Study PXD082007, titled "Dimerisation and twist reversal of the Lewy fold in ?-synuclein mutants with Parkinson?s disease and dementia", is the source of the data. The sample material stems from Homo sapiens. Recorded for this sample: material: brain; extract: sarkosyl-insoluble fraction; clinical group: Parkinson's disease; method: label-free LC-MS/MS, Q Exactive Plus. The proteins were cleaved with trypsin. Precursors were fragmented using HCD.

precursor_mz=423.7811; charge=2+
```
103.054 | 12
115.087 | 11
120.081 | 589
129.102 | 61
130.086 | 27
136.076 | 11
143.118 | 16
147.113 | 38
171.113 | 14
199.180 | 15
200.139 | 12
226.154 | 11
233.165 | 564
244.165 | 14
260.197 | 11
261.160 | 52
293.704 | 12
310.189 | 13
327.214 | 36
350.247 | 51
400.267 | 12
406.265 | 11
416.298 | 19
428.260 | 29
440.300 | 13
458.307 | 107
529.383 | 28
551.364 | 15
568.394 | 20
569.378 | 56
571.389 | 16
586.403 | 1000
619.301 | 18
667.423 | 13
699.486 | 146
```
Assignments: 147.113 y1+, 260.197 y2+, 416.298 y3+, 529.383 y4+, 586.403 y5+, 293.704 y5++, 699.486 y6+, 350.247 y6++, 261.160 b2+, 129.102 y1-H2O+, 130.086 y1-NH3+, 569.378 y5-NH3+, 233.165 a2+, 143.118 int(IG-CO), 171.113 int(IG), 327.214 int(GLR), 440.300 int(IGLR), 120.081 immonium F
Interpretation: FIGLRLK
Estimated confidence: high, 99%
Next best: none found
Molecular formula: C41H71N11O8; Calculated monoisotopic mass: 845.5487 Da; Share of listed intensity explained: 89%; Backbone bonds with an ion: 6 of 6; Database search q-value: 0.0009; Species: Homo sapiens; Observed mass: 845.548 Da; Residues the ladder does not order: none